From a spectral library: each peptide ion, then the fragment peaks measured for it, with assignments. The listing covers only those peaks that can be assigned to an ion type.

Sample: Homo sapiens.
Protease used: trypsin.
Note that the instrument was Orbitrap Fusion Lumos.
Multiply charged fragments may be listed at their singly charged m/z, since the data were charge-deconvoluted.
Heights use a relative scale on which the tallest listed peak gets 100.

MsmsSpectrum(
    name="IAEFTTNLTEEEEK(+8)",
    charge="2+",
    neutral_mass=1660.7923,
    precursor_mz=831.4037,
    mz_values=[120.081, 155.127, 157.134, 185.129, 201.087, 231.113, 249.124, 277.119, 284.170, 286.177, 314.172, 348.156, 395.202, 413.213, 433.245, 449.204, 461.240, 524.245, 542.256, 544.276, 562.287, 645.325, 671.299, 754.337, 772.346, 777.378, 885.430, 890.462, 981.461, 982.448, 999.472, 1082.512, 1083.501, 1100.520, 1183.553, 1201.568, 1330.623, 1348.636, 1459.666, 1477.678, 1530.705, 1548.715],
    intensity_values=[3, 3, 21, 39, 7, 3, 8, 4, 6, 3, 34, 5, 3, 6, 6, 4, 5, 2, 13, 4, 3, 2, 14, 3, 46, 4, 25, 3, 2, 4, 43, 2, 3, 76, 9, 100, 11, 76, 14, 40, 6, 20],
    ann=["imm. F", "y1", "a2", "b2", "int AE", "int FT-H2O", "int FT", "int EF", "y2", "a3", "b3", "int AEF", "y3-H2O", "y3", "a4", "int AEFT", "b4", "y4-H2O", "y4", "b5-H2O", "b5", "b6-H2O", "y5", "y6-H2O", "y6", "b7", "y7", "b8", "y8-H2O", "y8-NH3", "y8", "y9-H2O", "y9-NH3", "y9", "y10-H2O", "y10", "y11-H2O", "y11", "y12-H2O", "y12", "y13-H2O", "y13"]
)
Est. probability: 0.99